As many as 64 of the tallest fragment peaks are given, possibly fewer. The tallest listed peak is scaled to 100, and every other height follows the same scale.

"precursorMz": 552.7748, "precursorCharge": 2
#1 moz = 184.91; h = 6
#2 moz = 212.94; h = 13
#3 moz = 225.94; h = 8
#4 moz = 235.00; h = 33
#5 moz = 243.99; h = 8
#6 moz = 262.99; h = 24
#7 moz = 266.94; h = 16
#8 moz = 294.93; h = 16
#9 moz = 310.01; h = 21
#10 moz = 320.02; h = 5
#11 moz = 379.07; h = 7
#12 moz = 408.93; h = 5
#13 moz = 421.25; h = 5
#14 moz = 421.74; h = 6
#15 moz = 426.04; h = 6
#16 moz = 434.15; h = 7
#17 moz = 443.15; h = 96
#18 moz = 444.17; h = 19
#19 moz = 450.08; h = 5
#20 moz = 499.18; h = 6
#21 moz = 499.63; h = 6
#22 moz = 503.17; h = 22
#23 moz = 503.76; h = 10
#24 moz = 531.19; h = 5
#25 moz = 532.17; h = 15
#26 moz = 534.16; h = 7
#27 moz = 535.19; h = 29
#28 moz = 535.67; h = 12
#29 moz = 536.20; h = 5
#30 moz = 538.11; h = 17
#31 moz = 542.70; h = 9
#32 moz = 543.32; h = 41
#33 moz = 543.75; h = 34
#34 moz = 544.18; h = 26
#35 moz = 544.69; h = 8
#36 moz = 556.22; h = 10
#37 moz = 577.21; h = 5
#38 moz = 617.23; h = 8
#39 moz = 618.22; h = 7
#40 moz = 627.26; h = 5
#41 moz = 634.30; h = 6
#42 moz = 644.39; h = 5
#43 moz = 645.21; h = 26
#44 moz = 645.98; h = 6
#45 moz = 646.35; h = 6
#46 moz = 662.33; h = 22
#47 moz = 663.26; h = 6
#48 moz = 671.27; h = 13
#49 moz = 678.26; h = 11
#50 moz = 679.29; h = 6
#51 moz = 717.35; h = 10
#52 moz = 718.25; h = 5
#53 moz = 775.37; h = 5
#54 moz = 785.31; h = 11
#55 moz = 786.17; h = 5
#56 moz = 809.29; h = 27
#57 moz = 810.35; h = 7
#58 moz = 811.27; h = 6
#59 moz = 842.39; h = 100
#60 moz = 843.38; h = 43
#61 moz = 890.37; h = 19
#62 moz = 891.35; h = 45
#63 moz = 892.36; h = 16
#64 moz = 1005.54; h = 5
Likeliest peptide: VYGNDLPNGR
ID confidence: confident, 99%
Modified residues: none
Molecular formula: C47H73N15O16
Calculated monoisotopic mass: 1103.5360 Da
Precursor mass error: -0.8 ppm
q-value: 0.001
Precursor neutral mass: 1103.535 Da
Stretches of unproven order: P7-R10
Peak assignments: y4+ at 443.15 | y5+ +L at 556.22 | y6+ +D at 671.27 | y7+ +N at 785.31 | y8+ +G at 842.39 | y8++ at 421.74 | y9+ +Y at 1005.54 | y9++ at 503.17 | b2+ +VY at 262.99 | b3+ +G at 320.02 | b4+ +N at 434.15 | b6+ +DL at 662.33 | b5-H2O+ at 531.19 | b5-NH3+ at 532.17 | b6-H2O+ at 644.39 | b6-NH3+ at 645.21 | a2+ at 235.00 | a6+ at 634.30 | precursor-H2O++ at 543.32 | y4+ 13C at 444.17 | b6+ 13C at 663.26 | y7+ 13C at 786.17 | y8+ 13C at 843.38

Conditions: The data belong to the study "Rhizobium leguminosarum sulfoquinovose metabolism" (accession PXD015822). The sample was prepared from Rhizobium cf. leguminosarum. Sample conditions: material: whole cell lysate; treatment: sulfoquinovose. Digestion enzyme: trypsin. Recorded with CID fragmentation (instrument: LTQ Orbitrap Elite). Low-resolution MS/MS; allow 0.5 m/z on fragment masses.